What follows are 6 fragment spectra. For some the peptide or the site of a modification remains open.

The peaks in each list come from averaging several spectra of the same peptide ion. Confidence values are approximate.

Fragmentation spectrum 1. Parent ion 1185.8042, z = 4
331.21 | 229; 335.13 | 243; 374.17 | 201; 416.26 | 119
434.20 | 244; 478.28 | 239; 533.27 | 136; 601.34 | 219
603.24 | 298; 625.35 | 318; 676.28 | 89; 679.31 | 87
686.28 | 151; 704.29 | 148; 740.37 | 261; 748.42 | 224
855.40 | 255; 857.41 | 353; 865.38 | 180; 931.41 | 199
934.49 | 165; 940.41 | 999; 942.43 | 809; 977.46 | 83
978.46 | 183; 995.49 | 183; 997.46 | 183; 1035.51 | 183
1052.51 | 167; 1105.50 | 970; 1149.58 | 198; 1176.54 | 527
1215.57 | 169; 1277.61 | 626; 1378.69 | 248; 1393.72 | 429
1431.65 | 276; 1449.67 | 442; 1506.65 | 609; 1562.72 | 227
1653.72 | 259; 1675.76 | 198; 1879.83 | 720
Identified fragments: 416.26 -> y4; 601.34 -> y6; 676.28 -> b6-NH3; 748.42 -> y7; 934.49 -> y8; 995.49 -> y19-H2O(2+); 1035.51 -> y9; 1149.58 -> y10; 1277.61 -> y12; 1378.69 -> y13
ID: QPEHSNPLEC(cam)DTLC(cam)FMGTTVVSGTAQAM(ox)VIATGANTWFGQLAGR, probability 30%; QPEHSNPLEC(cam)DTLC(cam)FM(ox)GTTVVSGTAQAMVIATGANTWFGQLAGR, probability 25%
Same sequence; the site is what is uncertain.

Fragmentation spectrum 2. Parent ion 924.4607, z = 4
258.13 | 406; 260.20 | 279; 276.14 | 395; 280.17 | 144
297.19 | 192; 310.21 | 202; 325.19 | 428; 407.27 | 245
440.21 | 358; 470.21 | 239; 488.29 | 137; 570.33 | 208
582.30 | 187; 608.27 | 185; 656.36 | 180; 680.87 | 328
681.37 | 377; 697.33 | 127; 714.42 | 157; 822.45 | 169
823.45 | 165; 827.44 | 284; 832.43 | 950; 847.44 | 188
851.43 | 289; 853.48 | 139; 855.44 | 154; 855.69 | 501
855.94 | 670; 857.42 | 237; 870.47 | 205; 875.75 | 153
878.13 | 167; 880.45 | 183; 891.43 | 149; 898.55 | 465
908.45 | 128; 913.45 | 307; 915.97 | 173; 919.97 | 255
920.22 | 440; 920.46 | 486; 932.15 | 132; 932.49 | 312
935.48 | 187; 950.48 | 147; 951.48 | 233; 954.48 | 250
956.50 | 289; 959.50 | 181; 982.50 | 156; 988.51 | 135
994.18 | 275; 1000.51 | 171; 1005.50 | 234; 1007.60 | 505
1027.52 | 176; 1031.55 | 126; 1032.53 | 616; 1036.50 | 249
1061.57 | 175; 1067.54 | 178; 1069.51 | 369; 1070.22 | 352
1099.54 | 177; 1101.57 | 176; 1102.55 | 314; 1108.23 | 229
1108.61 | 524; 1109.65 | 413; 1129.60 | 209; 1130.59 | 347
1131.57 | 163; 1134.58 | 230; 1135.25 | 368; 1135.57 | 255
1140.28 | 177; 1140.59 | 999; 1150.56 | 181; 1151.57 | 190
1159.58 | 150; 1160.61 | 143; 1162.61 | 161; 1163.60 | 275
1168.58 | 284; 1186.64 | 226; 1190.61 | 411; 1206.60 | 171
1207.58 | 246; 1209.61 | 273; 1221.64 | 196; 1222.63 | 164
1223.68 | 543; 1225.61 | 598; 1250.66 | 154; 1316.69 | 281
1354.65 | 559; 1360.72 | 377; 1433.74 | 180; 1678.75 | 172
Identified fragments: 258.13 -> b2-H2O; 260.20 -> y2; 276.14 -> b2; 325.19 -> PNI internal; 407.27 -> y3; 440.21 -> PNID internal; 470.21 -> b4-NH3; 570.33 -> y4; 582.30 -> b5-H2O; 680.87 -> y11(2+); 681.37 -> y11(2+) M+1; 697.33 -> b6-H2O; 822.45 -> y14(2+); 855.69 -> y30(4+); 855.94 -> y30(4+) M+1; 878.13 -> y23(3+); 919.97 -> prec-H2O(4+); 920.22 -> prec-NH3(4+); 920.46 -> prec-NH3(4+) M+1; 932.49 -> y24(3+); 994.18 -> y26(3+); 1007.60 -> y8; 1032.53 -> y27(3+); 1070.22 -> y28(3+); 1101.57 -> y19(2+); 1108.23 -> y29(3+); 1140.59 -> y30(3+); 1186.64 -> y21(2+); 1223.68 -> y10; 1316.69 -> y23(2+); 1360.72 -> y11; 1433.74 -> y25(2+)
ID: QFPNIDNAYMELGTN(deam)RADAVLHDTPNILYFIK, probability 70%; QFPNIDN(deam)AYMELGTNRADAVLHDTPNILYFIK, probability 25%
Same sequence; the site is what is uncertain.

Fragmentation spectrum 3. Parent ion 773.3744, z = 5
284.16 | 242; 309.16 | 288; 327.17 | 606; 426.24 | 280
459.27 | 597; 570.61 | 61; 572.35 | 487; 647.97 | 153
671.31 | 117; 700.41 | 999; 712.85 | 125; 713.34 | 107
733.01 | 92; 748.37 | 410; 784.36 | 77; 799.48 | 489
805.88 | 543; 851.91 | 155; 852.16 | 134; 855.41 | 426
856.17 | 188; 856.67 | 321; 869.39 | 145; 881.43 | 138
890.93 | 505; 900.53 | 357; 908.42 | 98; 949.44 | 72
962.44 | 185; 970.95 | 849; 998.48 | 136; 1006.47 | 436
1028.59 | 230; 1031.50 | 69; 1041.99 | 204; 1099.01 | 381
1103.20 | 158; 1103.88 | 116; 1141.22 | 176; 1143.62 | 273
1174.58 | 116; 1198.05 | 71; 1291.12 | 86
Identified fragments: 459.27 -> y4; 572.35 -> y5; 700.41 -> y6; 799.48 -> y7; 900.53 -> y8; 1028.59 -> y9; 1143.62 -> y10
ID: PTTVN(deam)GGTVHFKGEVVNAAC(cam)AVDAGS(ph)VDQTVQLGQVR, probability 20%; PTT(ph)VN(deam)GGTVHFKGEVVNAAC(cam)AVDAGSVDQTVQLGQVR, probability 15%; PT(ph)TVN(deam)GGTVHFKGEVVNAAC(cam)AVDAGSVDQTVQLGQVR, probability 10%; PTTVNGGTVHFKGEVVN(deam)AAC(cam)AVDAGS(ph)VDQTVQLGQVR, probability 5%
Same sequence; the site is what is uncertain.

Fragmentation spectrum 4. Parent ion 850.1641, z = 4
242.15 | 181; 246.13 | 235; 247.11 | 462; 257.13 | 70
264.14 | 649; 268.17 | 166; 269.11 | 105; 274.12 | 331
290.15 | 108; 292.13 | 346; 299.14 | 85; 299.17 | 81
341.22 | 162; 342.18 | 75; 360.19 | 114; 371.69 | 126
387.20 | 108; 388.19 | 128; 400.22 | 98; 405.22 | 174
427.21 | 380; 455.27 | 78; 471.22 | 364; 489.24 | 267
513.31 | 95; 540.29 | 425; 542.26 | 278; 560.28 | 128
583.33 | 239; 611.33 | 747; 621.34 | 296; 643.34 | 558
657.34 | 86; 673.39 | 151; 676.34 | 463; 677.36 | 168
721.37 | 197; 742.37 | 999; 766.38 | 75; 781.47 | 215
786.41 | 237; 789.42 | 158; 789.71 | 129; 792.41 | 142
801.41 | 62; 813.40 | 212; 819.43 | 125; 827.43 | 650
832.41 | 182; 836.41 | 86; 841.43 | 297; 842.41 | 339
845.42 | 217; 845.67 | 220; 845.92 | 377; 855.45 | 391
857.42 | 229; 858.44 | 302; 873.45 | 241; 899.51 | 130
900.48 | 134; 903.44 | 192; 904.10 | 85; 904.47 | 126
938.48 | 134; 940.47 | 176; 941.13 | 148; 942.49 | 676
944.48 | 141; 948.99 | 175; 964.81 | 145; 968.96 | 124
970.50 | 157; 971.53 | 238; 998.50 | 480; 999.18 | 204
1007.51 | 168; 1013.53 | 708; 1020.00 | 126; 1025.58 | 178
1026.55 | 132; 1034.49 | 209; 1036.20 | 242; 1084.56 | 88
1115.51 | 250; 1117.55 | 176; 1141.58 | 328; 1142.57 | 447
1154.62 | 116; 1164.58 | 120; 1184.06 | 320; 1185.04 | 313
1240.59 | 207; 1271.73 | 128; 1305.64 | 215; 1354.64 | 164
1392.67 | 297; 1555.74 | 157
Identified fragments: 264.14 -> a2; 269.11 -> MH internal; 274.12 -> b2-H2O; 290.15 -> y2; 292.13 -> b2; 371.69 -> y6(2+); 387.20 -> b3-H2O; 388.19 -> b3-NH3; 405.22 -> b3; 427.21 -> y3; 489.24 -> b4-NH3; 540.29 -> y4; 542.26 -> KYSY internal; 560.28 -> b5-NH3; 611.33 -> y5; 657.34 -> b11-H2O(2+); 742.37 -> y6; 789.71 -> y19(3+); 842.41 -> y14(2+); 845.67 -> prec-H2O(4+); 845.92 -> prec-NH3(4+); 855.45 -> y7; 900.48 -> b8-H2O; 903.44 -> y22(3+); 941.13 -> y23(3+); 942.49 -> y8; 964.81 -> y24(3+); 998.50 -> y25(3+); 1013.53 -> y9; 1036.20 -> y26(3+); 1115.51 -> y18(2+); 1142.57 -> y10; 1184.06 -> y19(2+); 1240.59 -> y20(2+); 1305.64 -> y11; 1354.64 -> y22(2+); 1392.67 -> y12; 1555.74 -> y13
ID: QYITALN(deam)IIHYMHDKYSYEASLMALHDR, probability 99%

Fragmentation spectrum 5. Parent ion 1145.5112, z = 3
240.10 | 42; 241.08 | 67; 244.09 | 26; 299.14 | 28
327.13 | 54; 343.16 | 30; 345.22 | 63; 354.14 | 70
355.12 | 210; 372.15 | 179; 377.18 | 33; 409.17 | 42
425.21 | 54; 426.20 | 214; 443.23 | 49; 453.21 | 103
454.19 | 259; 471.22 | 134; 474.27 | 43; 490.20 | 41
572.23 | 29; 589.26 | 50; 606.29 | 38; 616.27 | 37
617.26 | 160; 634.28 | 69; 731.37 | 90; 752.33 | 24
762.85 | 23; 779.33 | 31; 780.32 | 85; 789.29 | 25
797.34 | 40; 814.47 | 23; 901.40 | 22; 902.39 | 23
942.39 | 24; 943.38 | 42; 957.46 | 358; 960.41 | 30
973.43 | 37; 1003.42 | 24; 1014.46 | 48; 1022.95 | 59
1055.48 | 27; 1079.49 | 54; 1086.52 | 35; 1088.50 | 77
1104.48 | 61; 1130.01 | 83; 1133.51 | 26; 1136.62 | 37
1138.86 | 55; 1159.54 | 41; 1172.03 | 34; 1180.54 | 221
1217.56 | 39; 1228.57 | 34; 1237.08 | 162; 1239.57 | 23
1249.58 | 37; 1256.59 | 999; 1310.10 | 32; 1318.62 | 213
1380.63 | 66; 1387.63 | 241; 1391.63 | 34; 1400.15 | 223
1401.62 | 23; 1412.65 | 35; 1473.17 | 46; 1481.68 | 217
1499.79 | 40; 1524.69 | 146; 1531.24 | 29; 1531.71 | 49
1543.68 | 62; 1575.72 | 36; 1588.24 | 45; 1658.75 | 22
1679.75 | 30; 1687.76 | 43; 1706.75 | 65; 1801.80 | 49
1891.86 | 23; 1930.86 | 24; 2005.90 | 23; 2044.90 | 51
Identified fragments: 240.10 -> b2-H2O; 241.08 -> b2-NH3; 244.09 -> EN internal; 299.14 -> YY-CO internal; 327.13 -> YY internal; 343.16 -> ENV internal; 345.22 -> y3; 354.14 -> b3-H2O; 355.12 -> b3-NH3; 372.15 -> b3; 377.18 -> NVY internal; 426.20 -> VYY internal; 443.23 -> a4; 453.21 -> b4-H2O; 454.19 -> b4-NH3; 471.22 -> b4; 474.27 -> y4; 490.20 -> YYY internal; 589.26 -> VYYY internal; 606.29 -> a5; 616.27 -> b5-H2O; 617.26 -> b5-NH3; 634.28 -> b5; 731.37 -> y7; 762.85 -> y14(2+); 779.33 -> b6-H2O; 780.32 -> b6-NH3; 797.34 -> b6; 942.39 -> b7-H2O; 943.38 -> b7-NH3; 957.46 -> y9; 960.41 -> b7; 1055.48 -> b8-H2O; 1088.50 -> y10; 1159.54 -> y11; 1256.59 -> y12; 1387.63 -> y13; 1524.69 -> y14; 1687.76 -> y15
ID: QENVYYYITTLN(deam)EN(deam)YHMPAMPEGAEEGIR, probability 99%

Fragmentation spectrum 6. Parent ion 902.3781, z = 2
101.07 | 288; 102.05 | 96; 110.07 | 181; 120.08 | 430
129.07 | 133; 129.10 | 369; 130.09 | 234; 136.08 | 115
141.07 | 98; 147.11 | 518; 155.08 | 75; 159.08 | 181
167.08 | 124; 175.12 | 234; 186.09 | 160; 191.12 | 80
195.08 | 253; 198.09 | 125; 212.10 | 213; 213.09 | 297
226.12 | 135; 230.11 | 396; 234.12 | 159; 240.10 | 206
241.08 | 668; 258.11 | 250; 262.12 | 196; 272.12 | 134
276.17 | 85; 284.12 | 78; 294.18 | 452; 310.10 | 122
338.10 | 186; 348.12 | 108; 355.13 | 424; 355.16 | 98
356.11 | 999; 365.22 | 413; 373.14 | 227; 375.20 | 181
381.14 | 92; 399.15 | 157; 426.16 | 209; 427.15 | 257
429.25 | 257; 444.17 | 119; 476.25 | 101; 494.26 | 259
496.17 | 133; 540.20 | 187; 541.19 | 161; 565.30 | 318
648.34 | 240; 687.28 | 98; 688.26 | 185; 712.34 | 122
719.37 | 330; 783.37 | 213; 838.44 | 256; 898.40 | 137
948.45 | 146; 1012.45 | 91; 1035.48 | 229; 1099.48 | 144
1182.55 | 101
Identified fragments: 101.07 -> a1; 102.05 -> imm(E); 120.08 -> imm(F); 129.10 -> y1-H2O; 130.09 -> y1-NH3; 147.11 -> y1; 186.09 -> AN internal; 230.11 -> a2; 234.12 -> NF-CO internal; 240.10 -> b2-H2O; 241.08 -> b2-NH3; 258.11 -> b2; 262.12 -> NF internal; 272.12 -> AEA internal; 276.17 -> y2-H2O; 294.18 -> y2; 348.12 -> M(ox)AE internal; 355.13 -> b3-H2O; 356.11 -> b3-NH3; 365.22 -> y3; 373.14 -> b3; 426.16 -> b4-H2O; 427.15 -> b4-NH3; 444.17 -> b4; 476.25 -> y4-H2O; 494.26 -> y4; 540.20 -> b5-H2O; 541.19 -> b5-NH3; 565.30 -> y5; 648.34 -> y6-CH4SO; 687.28 -> b6-H2O; 688.26 -> b6-NH3; 712.34 -> y6; 719.37 -> y7-CH4SO; 783.37 -> y7; 898.40 -> y8; 948.45 -> y9-CH4SO; 1012.45 -> y9; 1035.48 -> y10-CH4SO; 1099.48 -> y10; 1182.55 -> y11-CH4SO
ID: QEDANFSNN(deam)AM(ox)AEAFK, probability 95%; QEDANFSN(deam)NAM(ox)AEAFK, probability 5%
Same sequence; the site is what is uncertain.

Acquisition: The sample is from Escherichia coli. Ion dissociation was performed by HCD.